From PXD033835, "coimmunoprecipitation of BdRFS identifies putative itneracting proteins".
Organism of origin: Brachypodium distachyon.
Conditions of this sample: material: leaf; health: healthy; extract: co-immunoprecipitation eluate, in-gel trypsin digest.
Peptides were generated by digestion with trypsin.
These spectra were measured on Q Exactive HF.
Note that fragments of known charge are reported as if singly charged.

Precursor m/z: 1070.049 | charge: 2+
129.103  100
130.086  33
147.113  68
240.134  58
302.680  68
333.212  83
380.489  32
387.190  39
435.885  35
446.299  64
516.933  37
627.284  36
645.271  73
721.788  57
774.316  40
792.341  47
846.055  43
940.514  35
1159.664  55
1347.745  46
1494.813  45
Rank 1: KEEEEFSTGPLSVLM[Oxidation]LSVK
Posterior probability: 0.90
Modified residues: oxidation on M15 | Cleavages seen: 7 of 18 | Protein match: Small nuclear ribonucleoprotein Sm D2 (LOC100831115, I1HVJ4) | Protein positions: 11-29
Peak annotations: 129.103 y1-H2O | 130.086 y1-NH3 | 147.113 y1 | 240.134 b2-H2O | 333.212 y3 | 387.190 b3 | 446.299 y4 | 645.271 b5 | 774.316 b6-H2O | 792.341 b6 | 1159.664 y11 | 1347.745 y13 | 1494.813 y14